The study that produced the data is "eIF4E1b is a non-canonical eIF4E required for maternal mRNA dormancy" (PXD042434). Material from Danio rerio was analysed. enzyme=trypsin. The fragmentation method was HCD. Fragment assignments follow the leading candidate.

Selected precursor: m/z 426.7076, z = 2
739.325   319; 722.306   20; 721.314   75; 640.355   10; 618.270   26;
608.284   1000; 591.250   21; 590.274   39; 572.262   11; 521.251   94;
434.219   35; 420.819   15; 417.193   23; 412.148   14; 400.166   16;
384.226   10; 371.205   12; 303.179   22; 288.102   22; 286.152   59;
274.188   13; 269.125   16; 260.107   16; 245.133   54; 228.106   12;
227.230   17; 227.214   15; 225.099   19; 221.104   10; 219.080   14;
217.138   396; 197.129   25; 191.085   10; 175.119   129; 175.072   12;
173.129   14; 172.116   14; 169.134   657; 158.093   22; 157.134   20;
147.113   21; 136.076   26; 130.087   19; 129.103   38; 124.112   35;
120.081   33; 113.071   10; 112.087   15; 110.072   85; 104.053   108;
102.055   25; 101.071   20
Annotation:
175.119 → y1+
303.179 → y2+
434.219 → y3+
521.251 → y4+
608.284 → y5+
739.325 → y6+
245.133 → b2+
158.093 → y1-NH3+
286.152 → y2-NH3+
417.193 → y3-NH3+
590.274 → y5-H2O+
721.314 → y6-H2O+
217.138 → a2+
175.072 → int. SS
191.085 → int. MS-CO
219.080 → int. MS
260.107 → int. MQ
101.071 → immonium Q
104.053 → immonium M
112.087 → immonium R-NH3
Candidates, best first:
  LMSSMQR [confident]
Elemental formula: C33H61N11O11S2 | Monoisotopic mass: 851.3993 Da | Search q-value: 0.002 | Observed mass: 851.401 Da | Specificity: one end was not made by the enzyme